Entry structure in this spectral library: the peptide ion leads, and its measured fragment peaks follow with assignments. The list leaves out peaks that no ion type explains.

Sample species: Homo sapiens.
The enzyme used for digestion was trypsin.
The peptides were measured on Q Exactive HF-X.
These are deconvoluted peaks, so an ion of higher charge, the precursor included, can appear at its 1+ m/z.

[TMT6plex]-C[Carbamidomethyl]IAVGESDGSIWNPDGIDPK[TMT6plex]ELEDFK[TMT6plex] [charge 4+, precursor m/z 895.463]
102.055; 0.04 = E immonium | 120.081; 0.14 = F immonium | 159.092; 0.32 = W immonium | 185.093; 0.04 = int(PD-CO) | 187.072; 0.05 = int(GE) | 213.088; 0.05 = int(PD) | 230.171; 0.42 = whole tag | 270.109; 0.04 = int(PDG) | 301.131; 0.04 = int(WN) | 327.131; 0.04 = int(NPD) |
376.277; 0.13 = y1 | 390.202; 0.08 = b1 | 498.221; 0.04 = int(PDGID) | 503.287; 0.09 = b2 | 523.346; 0.19 = y2 | 574.324; 0.22 = b3 | 638.374; 0.04 = y3 | 673.393; 0.27 = b4 | 730.415; 0.10 = b5 | 859.454; 0.17 = b6 |
941.518; 0.07 = int(PK[TMT6plex]ELED) | 946.489; 0.05 = b7 | 1061.519; 0.05 = b8 | 1118.540; 0.04 = b9 | 1187.561; 0.14 = b10-H2O | 1205.571; 0.13 = b10 | 1318.656; 0.05 = b11 | 1463.857; 1.00 = y8 | 1578.885; 0.10 = y9 | 1748.991; 0.17 = y11 |
1864.020; 0.04 = y12 | 1961.071; 0.27 = y13 | 2075.118; 0.04 = y14
Confidence: high

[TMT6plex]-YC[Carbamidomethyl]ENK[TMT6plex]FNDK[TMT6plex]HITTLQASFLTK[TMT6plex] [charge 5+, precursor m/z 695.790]
101.071; 0.07 = Q immonium | 110.071; 0.15 = H immonium | 120.081; 0.58 = F immonium | 136.076; 0.03 = Y immonium | 187.144; 0.03 = int(IT-CO) | 215.140; 0.03 = int(IT) | 230.171; 0.35 = whole tag | 376.277; 0.47 = y1 | 477.325; 1.00 = y2 | 572.399; 0.07 = y3-H2O |
590.409; 0.40 = y3 | 719.467; 0.04 = y4-H2O | 737.478; 0.14 = y4 | 824.511; 0.07 = y5 | 895.547; 0.04 = y6 | 1414.724; 0.03 = b7 | 1529.749; 0.25 = b8 | 1887.008; 0.31 = b9 | 1996.071; 0.38 = a10 | 2007.051; 0.04 = b10-NH3 |
2024.067; 0.97 = b10 | 2109.156; 0.16 = a11 | 2137.152; 0.48 = b11 | 2220.189; 0.30 = b12-H2O | 2238.200; 0.33 = b12 | 2311.252; 0.11 = a13 | 2321.237; 0.59 = b13-H2O | 2339.248; 0.44 = b13 | 2424.337; 0.23 = a14 | 2434.323; 0.22 = b14-H2O |
2452.334; 0.32 = b14 | 2552.396; 0.11 = a15 | 2562.382; 0.07 = b15-H2O | 2580.391; 0.53 = b15 | 2634.405; 0.03 = b16-NH3 | 2651.429; 0.11 = b16 | 2710.464; 0.04 = a17 | 2720.450; 0.34 = b17-H2O | 2738.462; 0.04 = b17
Confidence: high